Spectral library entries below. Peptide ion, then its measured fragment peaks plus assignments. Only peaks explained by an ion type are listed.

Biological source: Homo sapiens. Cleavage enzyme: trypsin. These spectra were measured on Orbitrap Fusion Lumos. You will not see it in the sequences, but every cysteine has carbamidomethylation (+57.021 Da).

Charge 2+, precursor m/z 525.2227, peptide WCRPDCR
112.087[2] <Imm-R-NH3>
158.092[1] <y1-NH3>
159.091[11] <Imm-W>
175.119[6] <y1>
317.140[1] <y2-H2O>
318.123[4] <y2-NH3>
319.123[2] <a2>
335.150[100] <y2>
347.117[3] <b2>
352.168[2] <y5++>
432.183[2] <y6++>
475.223[1] <a3>
486.193[2] <b3-NH3>
503.219[7] <b3>
516.711[10] <parent-NH3++>
529.219[1] <y4-H2O>
530.207[1] <y4-NH3>
547.230[13] <y4>
686.303[5] <y5-NH3>
698.272[3] <b5-NH3>
715.297[88] <b5>
846.334[8] <y6-NH3>
875.328[2] <b6>
Estimated confidence: firm